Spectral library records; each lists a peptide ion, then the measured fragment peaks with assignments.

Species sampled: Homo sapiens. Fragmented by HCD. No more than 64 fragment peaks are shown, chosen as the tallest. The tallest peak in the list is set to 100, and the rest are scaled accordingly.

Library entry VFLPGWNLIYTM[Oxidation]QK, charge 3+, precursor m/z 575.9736
[199.181,8]
[200.139,5] [internal NL-28]
[219.149,56] [a2]
[228.135,4] [internal NL]
[233.165,7] [internal FL-28]
[247.144,62] [b2]
[257.161,5] [y2-18]
[258.145,6] [y2-17]
[261.160,6] [internal FL]
[263.103,8]
[275.171,9] [y2]
[280.130,10]
[288.203,4]
[301.129,5] [internal WN]
[313.163,4]
[341.158,12] [internal PGW]
[343.662,5] [y5^2]
[358.209,8] [y3-64]
[360.228,11] [b3]
[410.181,5]
[422.206,21] [y3]
[438.178,5]
[455.203,32] [internal PGWN]
[459.257,14] [y4-64]
[498.239,9]
[514.302,5] [b5]
[523.256,41] [y4]
[540.293,10]
[551.257,11]
[568.287,36] [internal PGWNL]
[604.310,4]
[605.297,7]
[617.318,5]
[622.320,47] [y5-64]
[636.352,13]
[645.314,17]
[651.844,6] [y11-64^2]
[653.376,6]
[659.330,5]
[668.303,8] [y5-18]
[681.373,15] [internal PGWNLI]
[683.846,13] [y11^2]
[686.317,100] [y5]
[700.390,7]
[730.401,5]
[735.403,22] [y6-64]
[740.885,4]
[749.424,5]
[758.398,24]
[772.418,5]
[786.427,7] [a7]
[797.394,7] [b7-17]
[799.401,50] [y6]
[814.424,29] [b7]
[848.484,5] [y7-64]
[871.481,16]
[899.513,5] [a8]
[910.484,4] [b8-17]
[912.479,12] [y7]
[924.462,4]
[927.510,13] [b8]
[1026.519,7] [y8]
[1150.226,5]
[1269.636,4] [y10]
Conf.: near certain

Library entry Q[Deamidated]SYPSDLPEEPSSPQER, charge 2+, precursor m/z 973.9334
[115.948,1]
[129.102,3]
[136.076,13] [imm. Y]
[175.119,5] [y1]
[185.092,3] [internal PS]
[199.072,3] [b2-18]
[206.434,1]
[210.025,2]
[211.145,2] [internal LP]
[217.082,3] [b2]
[227.102,2] [internal PE]
[282.108,7] [internal PSD-18]
[300.119,30] [internal PSD]
[356.145,4] [internal PEE]
[362.136,3] [b3-18]
[385.207,11]
[412.593,1]
[413.203,11] [internal PSDL]
[459.946,1]
[463.182,4] [internal YPSD]
[529.273,7] [y4]
[542.247,3]
[548.273,2]
[554.287,2]
[578.268,4] [y10^2]
[616.304,2] [y5]
[639.296,1] [internal PSDLPE]
[642.270,1]
[644.850,1]
[653.366,2]
[679.257,2] [b6]
[702.356,2]
[764.345,2]
[774.331,4] [b7-18]
[775.359,2] [y14-18^2]
[783.367,3] [y7-17]
[784.364,4] [y14^2]
[800.389,38] [y7]
[826.487,2]
[843.431,4]
[846.394,2]
[856.414,1]
[865.897,1] [y15^2]
[866.436,1]
[875.929,1]
[892.922,2]
[929.433,9] [y8]
[941.440,1]
[942.000,2]
[1040.462,2] [y9-18]
[1058.477,7] [y9]
[1137.516,2] [y10-18]
[1138.505,3] [y10-17]
[1155.527,100] [y10]
[1268.611,13] [y11]
[1326.352,1]
[1383.634,7] [y12]
[1426.587,2]
[1470.681,6] [y13]
[1475.249,2]
[1480.666,1]
[1540.151,2]
[1567.724,16] [y14]
[1933.991,1]
Conf.: near certain